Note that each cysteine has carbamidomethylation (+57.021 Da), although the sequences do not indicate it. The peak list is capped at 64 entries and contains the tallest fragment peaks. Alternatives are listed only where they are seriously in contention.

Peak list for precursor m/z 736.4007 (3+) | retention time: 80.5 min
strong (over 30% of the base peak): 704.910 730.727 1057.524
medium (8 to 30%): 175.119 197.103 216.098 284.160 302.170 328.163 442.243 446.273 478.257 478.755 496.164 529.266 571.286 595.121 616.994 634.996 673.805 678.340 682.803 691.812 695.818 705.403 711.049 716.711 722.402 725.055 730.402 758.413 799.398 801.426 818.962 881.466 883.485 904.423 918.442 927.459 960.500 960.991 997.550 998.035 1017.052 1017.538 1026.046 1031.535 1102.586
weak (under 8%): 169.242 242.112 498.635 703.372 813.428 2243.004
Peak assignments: y1 (175.119); y4 (446.273); y7 (813.428); y8 (927.459); y12^2 (704.910); y14^2 (818.962); y15^2 (883.485); y17^2 (997.550); b4 (442.243); b5 (571.286); b7 (799.398); b8^2 (478.257); b15^2 (881.466); b17^2 (960.500); b18^2 (1017.052); b2-17 (197.103); prec-18^3 (730.402); prec-17^3 (730.727); internal NT (216.098)
Sequence: GRLDEIDRVLINTHESAIR
Probability: 99%
Formula: C93H159N31O31; Theoretical neutral mass: 2206.1818 Da; Error: -0.7 ppm; Backbone bonds with an ion: 10 of 18; Protein's organism: Bacillus atrophaeus; Neutral mass: 2206.180 Da; Residues whose order the peaks leave open: G1-R2, L3-D4, I6-D7, V9-I11, T13-E15, S16-A17

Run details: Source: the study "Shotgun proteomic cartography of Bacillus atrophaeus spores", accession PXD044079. The material is from Bacillus atrophaeus ATCC 9372. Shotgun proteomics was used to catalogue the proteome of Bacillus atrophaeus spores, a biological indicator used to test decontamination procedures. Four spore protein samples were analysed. Sample details: strain: ATCC 9372; material: spores; extract: SDS-PAGE single band, trypsin digest. Protease for the digest: trypsin. Spectra were acquired on Q Exactive HF.